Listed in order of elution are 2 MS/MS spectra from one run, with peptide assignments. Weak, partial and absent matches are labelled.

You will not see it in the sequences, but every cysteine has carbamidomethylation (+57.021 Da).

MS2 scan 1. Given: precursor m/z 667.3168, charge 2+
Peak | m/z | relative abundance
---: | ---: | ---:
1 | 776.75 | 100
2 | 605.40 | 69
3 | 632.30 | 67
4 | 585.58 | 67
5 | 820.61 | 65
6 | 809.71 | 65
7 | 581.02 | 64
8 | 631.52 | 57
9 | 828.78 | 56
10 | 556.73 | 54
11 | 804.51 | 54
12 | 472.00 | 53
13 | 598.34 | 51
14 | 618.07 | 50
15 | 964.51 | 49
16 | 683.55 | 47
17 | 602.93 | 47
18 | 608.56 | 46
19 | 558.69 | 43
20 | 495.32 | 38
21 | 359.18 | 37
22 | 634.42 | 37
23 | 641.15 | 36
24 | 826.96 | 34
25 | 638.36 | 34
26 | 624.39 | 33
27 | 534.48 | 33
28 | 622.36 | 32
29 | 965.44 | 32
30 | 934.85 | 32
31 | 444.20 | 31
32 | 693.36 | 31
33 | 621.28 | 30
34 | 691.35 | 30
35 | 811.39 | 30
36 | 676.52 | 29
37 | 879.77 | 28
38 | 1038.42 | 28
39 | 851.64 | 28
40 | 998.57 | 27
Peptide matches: no peptide assigned

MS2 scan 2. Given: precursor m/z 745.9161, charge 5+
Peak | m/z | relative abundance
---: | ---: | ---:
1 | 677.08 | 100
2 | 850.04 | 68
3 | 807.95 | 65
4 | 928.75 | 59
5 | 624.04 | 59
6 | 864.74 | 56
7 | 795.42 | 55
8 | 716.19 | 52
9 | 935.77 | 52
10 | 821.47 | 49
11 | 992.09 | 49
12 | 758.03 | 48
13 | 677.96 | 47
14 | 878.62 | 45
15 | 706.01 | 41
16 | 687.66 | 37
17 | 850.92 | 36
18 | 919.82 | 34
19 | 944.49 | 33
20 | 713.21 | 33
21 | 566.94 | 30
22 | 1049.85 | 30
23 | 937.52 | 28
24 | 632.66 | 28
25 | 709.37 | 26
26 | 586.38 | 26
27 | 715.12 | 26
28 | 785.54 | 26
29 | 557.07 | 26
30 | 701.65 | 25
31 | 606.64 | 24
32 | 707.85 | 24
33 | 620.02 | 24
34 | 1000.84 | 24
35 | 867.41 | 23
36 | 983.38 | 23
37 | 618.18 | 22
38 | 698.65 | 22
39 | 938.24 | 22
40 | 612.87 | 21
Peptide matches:
1. NCETHKDDQLICVNENGGCEQYCSDHTGTKR (highly likely, 90%)
Formula: C146H229N49O58S4 | Precursor error: +2.2 ppm | Protein match: Coagulation factor VII (F7, P08709) | Protein's organism: Homo sapiens
Annotation: b12++ 758.03 | y14++ 850.04 | b7-H2O 867.41 | y15++ 878.62 | b15++ 928.75 | y16++ 935.77 | b8-NH3 983.38

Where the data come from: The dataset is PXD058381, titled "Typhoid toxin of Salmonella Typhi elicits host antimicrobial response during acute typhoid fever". Sample: Homo sapiens. Plasma proteomics of human participants challenged with wild-type toxigenic or toxin-negative Salmonella Typhi, compared with uninfected baseline samples. The study asks which host proteins are released in response to typhoid toxin during bacteraemia. The sample: material: blood plasma, immunodepleted of 14 abundant proteins. Proteins were cut into peptides with trypsin. Peptides were fragmented with CID and the spectra were recorded on LTQ Orbitrap Elite. Low-resolution MS/MS; allow 0.5 m/z on fragment masses.